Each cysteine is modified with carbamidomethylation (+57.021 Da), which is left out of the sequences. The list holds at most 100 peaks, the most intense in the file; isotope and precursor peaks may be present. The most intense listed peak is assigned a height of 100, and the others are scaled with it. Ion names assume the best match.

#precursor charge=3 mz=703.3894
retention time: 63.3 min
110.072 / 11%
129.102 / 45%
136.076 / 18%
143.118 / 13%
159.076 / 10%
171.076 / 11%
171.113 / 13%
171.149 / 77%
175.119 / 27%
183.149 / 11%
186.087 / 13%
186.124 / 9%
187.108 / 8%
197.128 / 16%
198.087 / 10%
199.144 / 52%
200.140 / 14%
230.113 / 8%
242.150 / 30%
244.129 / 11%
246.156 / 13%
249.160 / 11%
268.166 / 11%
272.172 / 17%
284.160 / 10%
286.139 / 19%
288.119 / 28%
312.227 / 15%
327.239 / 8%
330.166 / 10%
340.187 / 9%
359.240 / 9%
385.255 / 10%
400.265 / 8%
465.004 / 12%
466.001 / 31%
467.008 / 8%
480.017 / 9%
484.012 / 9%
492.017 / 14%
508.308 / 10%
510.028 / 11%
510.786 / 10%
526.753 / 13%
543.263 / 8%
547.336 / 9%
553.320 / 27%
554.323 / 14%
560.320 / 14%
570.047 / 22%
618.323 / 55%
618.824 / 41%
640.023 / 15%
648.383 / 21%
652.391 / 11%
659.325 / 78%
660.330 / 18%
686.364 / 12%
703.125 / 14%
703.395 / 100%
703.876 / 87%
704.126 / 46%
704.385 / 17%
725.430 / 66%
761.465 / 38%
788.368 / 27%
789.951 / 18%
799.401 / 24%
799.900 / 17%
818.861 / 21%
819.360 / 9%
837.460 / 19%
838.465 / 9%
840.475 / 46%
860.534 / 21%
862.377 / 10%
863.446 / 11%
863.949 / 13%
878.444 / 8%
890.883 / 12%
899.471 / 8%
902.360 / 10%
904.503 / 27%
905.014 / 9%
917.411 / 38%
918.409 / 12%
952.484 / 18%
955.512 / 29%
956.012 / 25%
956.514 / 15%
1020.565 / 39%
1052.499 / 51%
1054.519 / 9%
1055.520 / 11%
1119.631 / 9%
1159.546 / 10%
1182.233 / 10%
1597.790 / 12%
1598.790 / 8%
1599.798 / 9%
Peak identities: a(2) 171.149; y(1) 175.119; b(2) 199.144; b(3) 312.227; y(5)^2 330.166; internal PIE 340.187; y(5) 659.325; y(5) M+1 660.330; y(6) 788.368; y(12)^2 799.401; y(12)^2 M+1 799.900; y(13)^2 863.446; y(13)^2 M+1 863.949; y(7) 917.411; y(7) M+1 918.409; y(15)^2 955.512; y(15)^2 M+1 956.012; y(15)^2 M+2 956.514; y(8) 1159.546; y(12) 1597.790; y(12) M+1 1598.790; y(12) M+2 1599.798
ID: VVLAKPIEVK[GG]EEPSNWR - 0.99
Chemical formula: C95H154N26O28
Calculated mass: 2107.1426 Da
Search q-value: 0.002
Protein match: FOG: RRM domain (A0A0F7STR0)
Location: 425-441
Organism: Phaffia rhodozyma

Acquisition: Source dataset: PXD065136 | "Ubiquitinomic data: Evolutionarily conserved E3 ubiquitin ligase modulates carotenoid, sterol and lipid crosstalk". The sample is from Phaffia rhodozyma. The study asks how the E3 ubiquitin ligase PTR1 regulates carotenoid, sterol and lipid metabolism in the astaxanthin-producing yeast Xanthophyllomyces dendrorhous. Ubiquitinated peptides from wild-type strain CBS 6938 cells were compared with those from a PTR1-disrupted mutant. Sample conditions: strain: CBS 6938; genotype: wild type; material: cells; time: 12 h culture; extract: K-ε-GG ubiquitin remnant peptide enrichment. The proteins underwent trypsin digestion. Instrument = Q Exactive HF-X; fragmentation = HCD.